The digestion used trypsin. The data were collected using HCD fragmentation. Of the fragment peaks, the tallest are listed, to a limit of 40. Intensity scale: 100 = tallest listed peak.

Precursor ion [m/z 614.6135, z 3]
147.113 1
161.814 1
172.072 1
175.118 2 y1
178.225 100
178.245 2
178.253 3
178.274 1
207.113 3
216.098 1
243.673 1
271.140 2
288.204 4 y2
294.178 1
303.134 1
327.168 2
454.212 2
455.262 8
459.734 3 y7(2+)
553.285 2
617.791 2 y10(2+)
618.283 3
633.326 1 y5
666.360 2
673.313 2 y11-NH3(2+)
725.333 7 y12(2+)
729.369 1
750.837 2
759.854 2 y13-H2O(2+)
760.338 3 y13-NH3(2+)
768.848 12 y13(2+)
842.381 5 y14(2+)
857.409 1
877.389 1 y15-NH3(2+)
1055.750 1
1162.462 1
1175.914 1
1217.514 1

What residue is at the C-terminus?
R = arginine.

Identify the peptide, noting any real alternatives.
ASFSSQSNDREESELR (prob. 99%)

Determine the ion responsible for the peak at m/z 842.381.
m/z 842.381 is due to y14(2+), that is, the last 14 residues (FSSQSNDREESELR), charge 2+.